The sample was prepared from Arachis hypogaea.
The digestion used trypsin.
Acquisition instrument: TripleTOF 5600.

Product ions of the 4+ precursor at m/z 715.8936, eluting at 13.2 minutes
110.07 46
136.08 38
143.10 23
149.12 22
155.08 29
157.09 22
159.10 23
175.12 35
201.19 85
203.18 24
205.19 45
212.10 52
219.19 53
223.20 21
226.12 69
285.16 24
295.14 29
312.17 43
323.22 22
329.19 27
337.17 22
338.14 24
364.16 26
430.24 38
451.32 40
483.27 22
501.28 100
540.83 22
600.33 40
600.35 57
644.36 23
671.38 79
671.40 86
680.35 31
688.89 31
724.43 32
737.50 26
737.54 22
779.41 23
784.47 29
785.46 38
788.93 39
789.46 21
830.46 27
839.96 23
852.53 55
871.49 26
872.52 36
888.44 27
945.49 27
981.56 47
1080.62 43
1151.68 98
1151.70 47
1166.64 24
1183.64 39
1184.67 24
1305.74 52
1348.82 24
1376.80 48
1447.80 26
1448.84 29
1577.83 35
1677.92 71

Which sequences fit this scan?
[iTRAQ8plex]-K[iTRAQ8plex]N[Deamidated]EVAPGAAETPNTSLAVATPGR [0.98]

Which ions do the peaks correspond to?
155.08 [internal PG] | 175.12 [y1+] | 212.10 [internal PN] | 312.17 [y3-NH3+] | 329.19 [y3+] | 430.24 [y4+] | 483.27 [y5-H2O+] | 501.28 [y5+] | 540.83 [b4++] | 600.35 [y6+] | 671.38 [y7+] | 688.89 [b8++] | 724.43 [b9++] | 737.50 [b1+] | 784.47 [y8+] | 788.93 [b10++] | 830.46 [b11-H2O++] | 852.53 [b2+] | 871.49 [y9+] | 1151.68 [b5+] | 1183.64 [y12+] | 1305.74 [b7+] | 1376.80 [b8+] | 1677.92 [b11+]

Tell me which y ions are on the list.
y1, y3, y4, y5, y6, y7, y8, y9 and y12.

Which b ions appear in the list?
b1, b2, b4, b5, b7, b8, b9, b10 and b11.

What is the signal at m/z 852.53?
You are looking at b2+ at m/z 852.53, which corresponds to the first 2 residues (KN), charge 1+.